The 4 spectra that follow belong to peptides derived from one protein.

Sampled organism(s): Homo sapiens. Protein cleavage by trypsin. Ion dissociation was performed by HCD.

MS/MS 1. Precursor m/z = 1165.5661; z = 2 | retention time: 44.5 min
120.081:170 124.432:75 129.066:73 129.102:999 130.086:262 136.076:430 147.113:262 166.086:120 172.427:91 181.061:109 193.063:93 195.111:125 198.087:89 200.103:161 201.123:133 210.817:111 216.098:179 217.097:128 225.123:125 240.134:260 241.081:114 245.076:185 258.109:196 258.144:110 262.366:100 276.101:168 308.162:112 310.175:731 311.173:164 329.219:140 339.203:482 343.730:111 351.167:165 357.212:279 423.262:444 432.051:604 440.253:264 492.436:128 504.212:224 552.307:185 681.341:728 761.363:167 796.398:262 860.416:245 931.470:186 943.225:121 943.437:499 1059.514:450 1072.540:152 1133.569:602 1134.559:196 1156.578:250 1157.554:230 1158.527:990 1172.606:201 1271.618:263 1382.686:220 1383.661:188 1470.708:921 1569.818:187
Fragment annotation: y1 (147.113); y2 (310.175); y3 (423.262); y4 (552.307); y5 (681.341); y7 (943.437); y9 (1158.527); y10 (1271.618); y12 (1470.708); b2 (258.144); b3 (357.212); b7 (860.416); b8 (931.470); b9 (1059.514); b10 (1172.606); y1-H2O (129.102); y1-NH3 (130.086); b2-H2O (240.134); b3-H2O (339.203); b4-CH4SO (440.253); a3 (329.219); precursor-CH4SO^2 (1133.569); int. SQ-H2O (198.087); int. AQ (200.103); int. LS (201.123); int. SQ (216.098); int. DE (245.076); int. QE (258.109); int. M[+15.9949]Q (276.101); int. EVM[+15.9949]Q (504.212); immonium F (120.081); immonium Y (136.076)
Top hit: KEVM[+15.9949]QEVAQLSQFDEELYK
Confidence in the match: 99%
Other possibilities: none found

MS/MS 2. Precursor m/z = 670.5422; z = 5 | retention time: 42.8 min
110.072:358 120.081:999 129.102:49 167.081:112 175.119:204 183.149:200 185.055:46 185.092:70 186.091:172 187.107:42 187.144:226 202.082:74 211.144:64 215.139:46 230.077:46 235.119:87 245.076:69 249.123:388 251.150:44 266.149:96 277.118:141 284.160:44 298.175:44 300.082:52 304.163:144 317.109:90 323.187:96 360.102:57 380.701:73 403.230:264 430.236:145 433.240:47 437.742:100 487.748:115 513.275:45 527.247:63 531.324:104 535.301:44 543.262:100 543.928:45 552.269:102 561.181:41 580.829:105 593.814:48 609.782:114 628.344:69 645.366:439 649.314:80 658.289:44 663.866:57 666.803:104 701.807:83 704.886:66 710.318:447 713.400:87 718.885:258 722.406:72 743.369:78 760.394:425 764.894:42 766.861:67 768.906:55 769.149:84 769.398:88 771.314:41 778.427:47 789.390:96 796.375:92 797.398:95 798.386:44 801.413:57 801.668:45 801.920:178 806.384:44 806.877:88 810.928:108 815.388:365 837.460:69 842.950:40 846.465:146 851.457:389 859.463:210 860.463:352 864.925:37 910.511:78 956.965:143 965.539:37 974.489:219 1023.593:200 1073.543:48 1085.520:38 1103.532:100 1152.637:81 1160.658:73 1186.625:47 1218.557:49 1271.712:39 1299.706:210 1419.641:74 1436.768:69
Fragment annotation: y1 (175.119); y2 (304.163); y3 (403.230); y4 (531.324); y5 (645.366); y5^2 (323.187); y6 (760.394); y6^2 (380.701); y7 (859.463); y7^2 (430.236); y8 (974.489); y8^2 (487.748); y9 (1103.532); y9^2 (552.269); y10 (1218.557); y10^2 (609.782); y11^2 (666.803); y12 (1419.641); y12^2 (710.318); y13^2 (766.861); y14^2 (815.388); y14^3 (543.928); y15^2 (864.925); y17^2 (956.965); y21^3 (797.398); b2 (277.118); b6 (789.390); b9 (1073.543); b10 (1186.625); b10^2 (593.814); b11 (1299.706); b12 (1436.768); b12^2 (718.885); b14^2 (810.928); b15^2 (860.463); b17^2 (965.539); y5-NH3 (628.344); y6-NH3 (743.369); y9-H2O (1085.520); y9-H2O^2 (543.262); y11-NH3^2 (658.289); y12-NH3^2 (701.807); y14-H2O^2 (806.384); y14-NH3^2 (806.877); b14-H2O^2 (801.920); b15-H2O^2 (851.457); a2 (249.123); a11 (1271.712); int. PS-H2O (167.081); int. PI-CO (183.149); int. PS (185.092); int. SV (187.107); int. SN (202.082); int. PI (211.144); int. ND (230.077); int. HP (235.119); int. DE (245.076); int. LH (251.150); int. PSV-H2O (266.149); int. PSV (284.160); int. PIS (298.175); int. SND (317.109); int. DED (360.102); int. ENLR (513.275); int. PISND (527.247); immonium H (110.072); immonium F (120.081)
Top hit: FENLREIGNLLHPSVPISNDEDVDNKVER
Confidence in the match: 99%
Other possibilities: none found

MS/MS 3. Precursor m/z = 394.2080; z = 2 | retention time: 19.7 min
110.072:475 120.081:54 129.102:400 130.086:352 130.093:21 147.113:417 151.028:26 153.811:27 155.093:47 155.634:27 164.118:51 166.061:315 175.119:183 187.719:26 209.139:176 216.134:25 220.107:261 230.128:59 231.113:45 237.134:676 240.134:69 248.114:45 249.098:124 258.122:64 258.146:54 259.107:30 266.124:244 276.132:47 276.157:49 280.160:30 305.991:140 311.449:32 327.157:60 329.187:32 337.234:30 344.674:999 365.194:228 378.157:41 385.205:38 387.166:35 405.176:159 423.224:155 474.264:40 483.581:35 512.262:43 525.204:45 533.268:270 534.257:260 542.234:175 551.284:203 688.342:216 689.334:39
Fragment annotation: y1 (147.113); y2 (276.157); y3 (423.224); y4 (551.284); y5 (688.342); y5^2 (344.674); b2 (237.134); b3 (365.194); b4 (512.262); y1-H2O (129.102); y1-NH3 (130.086); y2-H2O (258.146); y4-H2O (533.268); y4-NH3 (534.257); a2 (209.139); precursor-H2O^2 (385.205); int. HQ (266.124); int. QF (276.132); int. QFE-H2O (387.166); int. QFE (405.176); int. HQFE (542.234); immonium H (110.072); immonium F (120.081)
Top hit: VHQFEK
Confidence in the match: 98%
Other possibilities: none found

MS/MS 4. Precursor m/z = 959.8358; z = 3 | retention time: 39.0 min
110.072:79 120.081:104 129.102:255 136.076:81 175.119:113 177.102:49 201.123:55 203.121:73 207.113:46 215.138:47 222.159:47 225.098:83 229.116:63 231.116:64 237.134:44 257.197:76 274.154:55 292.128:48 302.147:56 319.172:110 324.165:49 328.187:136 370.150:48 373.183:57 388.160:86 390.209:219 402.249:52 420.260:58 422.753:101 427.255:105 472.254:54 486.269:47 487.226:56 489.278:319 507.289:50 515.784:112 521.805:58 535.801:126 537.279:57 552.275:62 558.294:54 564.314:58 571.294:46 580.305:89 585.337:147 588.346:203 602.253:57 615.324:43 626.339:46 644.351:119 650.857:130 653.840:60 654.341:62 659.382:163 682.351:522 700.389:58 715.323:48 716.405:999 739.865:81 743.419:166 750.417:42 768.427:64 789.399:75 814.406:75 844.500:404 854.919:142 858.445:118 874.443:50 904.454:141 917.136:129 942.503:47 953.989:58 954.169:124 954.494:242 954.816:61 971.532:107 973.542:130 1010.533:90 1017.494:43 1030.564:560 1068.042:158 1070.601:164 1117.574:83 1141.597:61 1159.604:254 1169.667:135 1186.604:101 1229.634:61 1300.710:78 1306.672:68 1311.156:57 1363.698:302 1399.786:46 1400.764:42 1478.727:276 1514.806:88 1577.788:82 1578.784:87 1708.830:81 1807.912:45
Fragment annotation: y1 (175.119); y3 (319.172); y4 (390.209); y5 (489.278); y6 (588.346); y7 (659.382); y8 (716.405); y9 (844.500); y9^2 (422.753); y10 (973.542); y11 (1030.564); y11^2 (515.784); y12 (1159.604); y12^2 (580.305); y13 (1306.672); y13^2 (653.840); y14 (1363.698); y14^2 (682.351); y15 (1478.727); y15^2 (739.865); y16 (1577.788); y16^2 (789.399); y17 (1708.830); y17^2 (854.919); y18 (1807.912); y18^2 (904.454); y19^2 (953.989); y20^2 (1010.533); y21^2 (1068.042); y22^2 (1117.574); y25^2 (1311.156); y25^3 (874.443); y26^3 (917.136); b2 (257.197); b2^2 (129.102); b3 (420.260); b4 (507.289); b5 (644.351); b6 (743.419); b7 (858.445); b8 (971.532); b8^2 (486.269); b9 (1070.601); b9^2 (535.801); b10 (1169.667); b10^2 (585.337); b11 (1300.710); b11^2 (650.857); b12 (1399.786); b12^2 (700.389); b13 (1514.806); b18^2 (1017.494); y3-NH3 (302.147); y4-NH3 (373.183); y5-NH3 (472.254); y12-H2O (1141.597); b3-H2O (402.249); b5-H2O (626.339); b22-NH3^2 (1186.604); precursor-NH3^3 (954.169); int. DL-CO (201.123); int. VM-CO (203.121); int. SH (225.098); int. DL (229.116); int. VM (231.116); int. HV (237.134); int. SHV (324.165); int. VDL (328.187); int. YSH-H2O (370.150); int. YSH (388.160); int. VDLV (427.255); immonium H (110.072); immonium F (120.081); immonium Y (136.076); y13^2 isotope (654.341); y16 isotope (1578.784)
Top hit: KKYSHVDLVVMVDGFEGEKGAVVAGSR
Confidence in the match: 99%
Other possibilities: none found

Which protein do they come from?
Serine--tRNA ligase, cytoplasmic (SARS1, P49591).

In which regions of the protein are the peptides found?
FENLREIGNLLHPSVPISNDEDVDNKVER (129-157), KKYSHVDLVVMVDGFEGEKGAVVAGSR (166-192), KEVMQEVAQLSQFDEELYK (231-249), VHQFEK (318-323).

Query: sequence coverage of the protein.
16%, that is 81 of 514 residues.